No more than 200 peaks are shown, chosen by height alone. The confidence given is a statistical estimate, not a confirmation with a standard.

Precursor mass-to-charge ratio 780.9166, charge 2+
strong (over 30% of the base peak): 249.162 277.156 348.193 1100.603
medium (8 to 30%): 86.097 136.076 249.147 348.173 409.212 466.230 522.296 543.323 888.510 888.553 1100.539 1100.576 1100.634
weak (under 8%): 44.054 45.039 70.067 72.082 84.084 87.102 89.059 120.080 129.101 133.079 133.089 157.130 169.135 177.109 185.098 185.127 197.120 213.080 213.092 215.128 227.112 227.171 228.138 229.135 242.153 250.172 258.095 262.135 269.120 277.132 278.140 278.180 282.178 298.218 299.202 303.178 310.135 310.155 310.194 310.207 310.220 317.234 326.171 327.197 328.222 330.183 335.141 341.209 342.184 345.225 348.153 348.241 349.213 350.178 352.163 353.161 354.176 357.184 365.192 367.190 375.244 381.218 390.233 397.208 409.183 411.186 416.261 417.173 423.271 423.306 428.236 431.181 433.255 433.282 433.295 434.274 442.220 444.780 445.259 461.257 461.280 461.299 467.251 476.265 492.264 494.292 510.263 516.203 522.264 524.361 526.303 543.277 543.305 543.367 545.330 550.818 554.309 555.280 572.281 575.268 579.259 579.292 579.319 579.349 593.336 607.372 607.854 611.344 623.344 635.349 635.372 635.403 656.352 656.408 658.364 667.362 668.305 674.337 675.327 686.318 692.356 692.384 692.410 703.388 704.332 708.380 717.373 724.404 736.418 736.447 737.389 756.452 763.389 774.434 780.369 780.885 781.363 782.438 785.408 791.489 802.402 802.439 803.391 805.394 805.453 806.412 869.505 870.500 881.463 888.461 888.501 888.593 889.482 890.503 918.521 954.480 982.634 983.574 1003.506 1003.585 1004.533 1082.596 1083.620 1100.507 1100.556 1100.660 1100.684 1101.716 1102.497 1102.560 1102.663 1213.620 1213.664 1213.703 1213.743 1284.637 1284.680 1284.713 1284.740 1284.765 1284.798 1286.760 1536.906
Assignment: YLALPDPVLITSMK
Chance of being right: 99%
Chemical formula: C73H121N15O20S
Theoretical neutral mass: 1559.8633 Da
Matched intensity: 52%
Bonds covered: 10 of 13
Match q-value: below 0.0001
Identified fragments:
277.156 b2
348.193 b3
1100.603 y10
249.162 a2
136.076 immonium Y
888.510 y8
86.097 immonium L/I
466.230 y4
522.296 PDPVL internal
409.212 PDPV internal
579.319 y5
70.067 immonium P
1284.713 y12
692.410 y6
213.092 PD internal
72.082 immonium V
397.208 ALPD internal
433.282 a4
635.372 PDPVLI internal
1213.664 y11
310.135 PDP internal
550.818 y10²⁺
869.505 b8
607.372 y11²⁺
129.101 y1-H2O
326.171 LPD internal
461.280 b4
330.183 b3-H2O
444.780 y8²⁺
774.434 y7-NH3
1003.585 y9
348.153 y3-NH3
870.500 b8 iso1
298.218 LAL internal
282.178 ALP internal
84.084 immonium K-NH3
87.102 immonium L/I iso1
185.127 LA internal
365.192 y3
1082.596 y10-H2O
791.489 y7
328.222 LIT internal
1083.620 y10-NH3

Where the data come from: Enzymatic digestion was performed using trypsin. Acquired on TripleTOF 5600.